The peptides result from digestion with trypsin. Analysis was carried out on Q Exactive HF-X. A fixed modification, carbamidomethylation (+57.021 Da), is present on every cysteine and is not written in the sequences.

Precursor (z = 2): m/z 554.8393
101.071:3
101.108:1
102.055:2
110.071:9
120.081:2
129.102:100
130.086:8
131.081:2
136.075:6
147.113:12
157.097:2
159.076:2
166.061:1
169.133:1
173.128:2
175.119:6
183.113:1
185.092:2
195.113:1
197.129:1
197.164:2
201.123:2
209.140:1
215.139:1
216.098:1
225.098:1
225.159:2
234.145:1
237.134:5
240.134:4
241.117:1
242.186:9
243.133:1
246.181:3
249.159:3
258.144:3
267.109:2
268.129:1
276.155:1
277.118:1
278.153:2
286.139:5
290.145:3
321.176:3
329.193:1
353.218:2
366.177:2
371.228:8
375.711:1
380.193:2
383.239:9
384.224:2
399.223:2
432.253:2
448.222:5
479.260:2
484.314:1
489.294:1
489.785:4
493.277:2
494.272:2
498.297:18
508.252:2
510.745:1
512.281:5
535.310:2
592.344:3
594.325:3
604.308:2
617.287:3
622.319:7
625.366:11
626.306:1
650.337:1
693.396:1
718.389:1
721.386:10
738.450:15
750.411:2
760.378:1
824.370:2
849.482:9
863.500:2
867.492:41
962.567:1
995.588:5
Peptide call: IKEIIEHVK, 0.99
Modified residues: none
Chemical formula: C51H89N13O14
Error: -1.0 ppm
Matched intensity: 74%
Bonds covered: 8 of 8
Measured neutral mass: 1107.664 Da
Order not shown by the fragments: none
Matched peaks: imm K (101.108); imm E (102.055); imm H (110.071); y1-18 (129.102); y1-17 (130.086); y1 (147.113); int HV-28 (209.140); int EI-28 (215.139); b2-17 (225.159); b4-17^2+ (234.145); int HV (237.134); int KE-18 (240.134); b2 (242.186); int EI (243.133); y2 (246.181); int KE (258.144); int EH (267.109); b3-18 (353.218); int EHV (366.177); b3 (371.228); int IEH (380.193); y3 (383.239); b7^2+ (432.253); int IEHV (479.260); b4 (484.314); y8-18^2+ (489.294); y8-17^2+ (489.785); int IIEH (493.277); y4-18 (494.272); y8^2+ (498.297); y4 (512.281); y5 (625.366); y6 (738.450); y7-18 (849.482); b7 (863.500); y7 (867.492); b8 (962.567); y8 (995.588)